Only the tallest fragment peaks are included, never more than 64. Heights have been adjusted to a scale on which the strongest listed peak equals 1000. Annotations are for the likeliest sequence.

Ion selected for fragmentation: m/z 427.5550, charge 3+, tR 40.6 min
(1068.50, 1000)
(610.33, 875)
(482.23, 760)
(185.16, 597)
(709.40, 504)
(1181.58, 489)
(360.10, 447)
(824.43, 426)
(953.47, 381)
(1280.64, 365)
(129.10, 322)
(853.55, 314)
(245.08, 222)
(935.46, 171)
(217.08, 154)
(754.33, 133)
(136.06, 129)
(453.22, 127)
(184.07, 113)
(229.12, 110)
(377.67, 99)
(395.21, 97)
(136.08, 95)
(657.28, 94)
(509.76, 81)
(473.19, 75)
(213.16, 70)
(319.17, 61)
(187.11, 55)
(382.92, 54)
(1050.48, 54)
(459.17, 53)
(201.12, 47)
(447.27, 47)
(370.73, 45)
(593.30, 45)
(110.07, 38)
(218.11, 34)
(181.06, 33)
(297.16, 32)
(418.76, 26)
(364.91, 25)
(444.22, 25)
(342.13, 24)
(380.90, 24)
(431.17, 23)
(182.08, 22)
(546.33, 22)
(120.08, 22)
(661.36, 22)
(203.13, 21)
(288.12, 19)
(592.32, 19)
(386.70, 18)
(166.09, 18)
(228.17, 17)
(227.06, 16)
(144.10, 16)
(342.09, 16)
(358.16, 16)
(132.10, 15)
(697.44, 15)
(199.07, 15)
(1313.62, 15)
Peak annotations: 136.08 [imm. Y]; 182.08 [y1]; 185.16 [a2]; 201.12 [int ID-CO]; 213.16 [b2]; 217.08 [int DE-CO]; 227.06 [int DE-H2O]; 228.17 [int VK]; 229.12 [int ID]; 245.08 [int DE]; 297.16 [y5-NH3^2]; 358.16 [int IDE]; 360.10 [int DED]; 395.21 [y3]; 459.17 [int DEDV]; 473.19 [int IDED]; 482.23 [y4]; 592.32 [y5-H2O]; 593.30 [y5-NH3]; 610.33 [y5]; 709.40 [y6]; 824.43 [y7]; 935.46 [y8-H2O]; 953.47 [y8]; 1050.48 [y9-H2O]; 1068.50 [y9]; 1181.58 [y10]; 1280.64 [precursor]
Possible sequences: {"VIDEDVKSGRY": "almost certain, 99%"}
Elemental formula: C55H89N15O20
Mass error: +1.8 ppm
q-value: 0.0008
Residues the ladder does not order: G9-R10

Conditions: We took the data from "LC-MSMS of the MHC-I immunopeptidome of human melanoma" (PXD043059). Sample species: Homo sapiens. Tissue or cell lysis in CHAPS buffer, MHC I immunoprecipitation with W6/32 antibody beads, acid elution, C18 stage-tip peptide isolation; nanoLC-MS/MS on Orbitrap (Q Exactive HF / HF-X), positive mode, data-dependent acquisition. The peptides were analyzed without enzymatic digestion.